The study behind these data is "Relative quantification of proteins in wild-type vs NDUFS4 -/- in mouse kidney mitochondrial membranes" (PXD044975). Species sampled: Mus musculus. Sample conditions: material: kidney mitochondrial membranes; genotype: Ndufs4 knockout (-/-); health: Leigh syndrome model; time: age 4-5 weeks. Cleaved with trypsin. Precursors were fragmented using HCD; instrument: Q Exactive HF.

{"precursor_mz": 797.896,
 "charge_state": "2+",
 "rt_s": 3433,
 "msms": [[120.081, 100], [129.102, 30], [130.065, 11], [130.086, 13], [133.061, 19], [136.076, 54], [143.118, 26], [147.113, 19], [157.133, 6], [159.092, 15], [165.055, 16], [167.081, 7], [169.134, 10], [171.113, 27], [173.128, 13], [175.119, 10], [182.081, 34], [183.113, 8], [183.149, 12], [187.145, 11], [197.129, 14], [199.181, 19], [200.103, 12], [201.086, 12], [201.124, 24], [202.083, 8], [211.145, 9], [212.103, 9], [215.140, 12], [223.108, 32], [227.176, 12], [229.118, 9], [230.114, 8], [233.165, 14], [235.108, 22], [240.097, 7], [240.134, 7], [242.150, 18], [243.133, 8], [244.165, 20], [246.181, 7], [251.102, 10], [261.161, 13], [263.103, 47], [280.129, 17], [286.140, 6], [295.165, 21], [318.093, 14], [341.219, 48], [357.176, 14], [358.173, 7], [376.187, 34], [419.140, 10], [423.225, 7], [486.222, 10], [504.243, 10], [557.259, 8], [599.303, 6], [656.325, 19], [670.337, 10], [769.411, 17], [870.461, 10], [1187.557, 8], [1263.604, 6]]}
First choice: AVVGEEALTSDDLLY
Probability correct: 0.99
PTMs: none | Molecular formula: C70H111N15O27 | Calculated mass: 1593.7774 Da | Bond coverage: 7 of 14 | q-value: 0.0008 | Species: Mus musculus | Precursor neutral mass: 1593.777 Da | Cleavage: one end was not made by the enzyme
Matched peaks: 136.08 immonium Y, 143.12 a2+, 171.11 b2+, 182.08 y1+, 286.14 int. VGE, 295.17 y2+, 318.09 int. SDD, 419.14 int. TSDD, 656.33 b7+, 769.41 b8+, 870.46 b9+, 1187.56 b12+